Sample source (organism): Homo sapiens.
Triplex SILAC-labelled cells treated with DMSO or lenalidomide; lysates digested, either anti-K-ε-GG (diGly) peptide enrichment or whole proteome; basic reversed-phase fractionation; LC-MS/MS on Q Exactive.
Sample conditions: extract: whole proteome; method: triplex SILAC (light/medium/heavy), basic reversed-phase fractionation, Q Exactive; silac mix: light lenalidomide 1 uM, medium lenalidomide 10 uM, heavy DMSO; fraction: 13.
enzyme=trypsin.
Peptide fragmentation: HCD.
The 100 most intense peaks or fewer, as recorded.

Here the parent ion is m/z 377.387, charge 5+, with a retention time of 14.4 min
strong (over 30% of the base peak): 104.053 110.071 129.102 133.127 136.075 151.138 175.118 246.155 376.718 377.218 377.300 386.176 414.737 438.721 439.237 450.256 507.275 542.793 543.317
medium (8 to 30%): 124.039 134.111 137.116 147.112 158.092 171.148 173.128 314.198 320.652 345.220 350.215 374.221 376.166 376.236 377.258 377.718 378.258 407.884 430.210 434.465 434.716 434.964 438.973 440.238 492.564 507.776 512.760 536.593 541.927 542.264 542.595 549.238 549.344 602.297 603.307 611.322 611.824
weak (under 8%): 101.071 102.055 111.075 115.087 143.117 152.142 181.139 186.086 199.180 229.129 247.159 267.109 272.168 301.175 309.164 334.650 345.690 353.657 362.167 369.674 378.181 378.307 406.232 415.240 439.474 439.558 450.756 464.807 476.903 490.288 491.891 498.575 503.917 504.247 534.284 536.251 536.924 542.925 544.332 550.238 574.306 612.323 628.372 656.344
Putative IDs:
  MKNC(cam)QHANAERPTVAR (99%)
Modifications: carbamidomethylation on C4
Elemental formula: C75H127N29O24S2
Theoretical neutral mass: 1881.9050 Da
Species: Homo sapiens
Precursor neutral mass: 1881.899 Da
Order taken from the database: M1-K2, C4-Q5, P12-T13
Fragment ions: y1 (175.118), y2 (246.155), y3 (345.220), y5 (543.317), y5^2+ (272.168), y6^2+ (350.215), y7^2+ (414.737), y8^2+ (450.256), y9^2+ (507.275), y10^2+ (542.793), y11^2+ (611.322), y11^3+ (407.884), y13^3+ (503.917), y14^3+ (541.927), y1-NH3 (158.092), y2-NH3 (229.129), y10-NH3^2+ (534.284), Q immonium (101.071), E immonium (102.055), M immonium (104.053), H immonium (110.071), H immonium isotope (111.075), y2 isotope (247.159), y7^2+ isotope (415.240), y8^2+ isotope (450.756), y13^3+ isotope (504.247), y9^2+ isotope (507.776), y14^3+ isotope (542.264), y14^3+ 2nd isotope (542.595), y14^3+ 3rd isotope (542.925), y11^2+ isotope (611.824), y11^2+ 2nd isotope (612.323)